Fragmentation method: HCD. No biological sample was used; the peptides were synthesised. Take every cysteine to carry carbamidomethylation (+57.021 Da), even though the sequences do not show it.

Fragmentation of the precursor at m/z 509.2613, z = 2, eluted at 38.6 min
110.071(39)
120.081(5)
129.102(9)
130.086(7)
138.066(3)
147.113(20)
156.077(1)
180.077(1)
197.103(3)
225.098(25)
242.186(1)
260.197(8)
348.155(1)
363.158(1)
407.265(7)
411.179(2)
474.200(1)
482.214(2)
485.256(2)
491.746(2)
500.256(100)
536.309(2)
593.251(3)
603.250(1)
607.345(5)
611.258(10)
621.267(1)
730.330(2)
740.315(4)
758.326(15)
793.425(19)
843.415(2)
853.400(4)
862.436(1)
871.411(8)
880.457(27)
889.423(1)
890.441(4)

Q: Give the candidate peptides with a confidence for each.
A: HSWAEFLK
Probability correct: 99%

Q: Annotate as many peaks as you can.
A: 500.256 -> parent-H2O 2+; 110.071 -> immonium H; 880.457 -> y7; 225.098 -> b2; 147.113 -> y1; 793.425 -> y6; 758.326 -> b6; 611.258 -> b5; 129.102 -> y1-H2O; 871.411 -> b7; 260.197 -> y2; 407.265 -> y3; 130.086 -> y1-NH3; 607.345 -> y5; 120.081 -> immonium F; 740.315 -> b6-H2O; 853.400 -> b7-H2O; 593.251 -> b5-H2O; 197.103 -> a2; 730.330 -> a6; 843.415 -> a7; 411.179 -> b3; 482.214 -> b4; 536.309 -> y4; 474.200 -> internal SWAE; 242.186 -> y2-H2O; 348.155 -> internal AEF

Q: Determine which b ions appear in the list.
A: b2, b3, b4, b5, b6 and b7.

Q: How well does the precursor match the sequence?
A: Referenced to the computed m/z of 509.2613, the error is +0.1 ppm.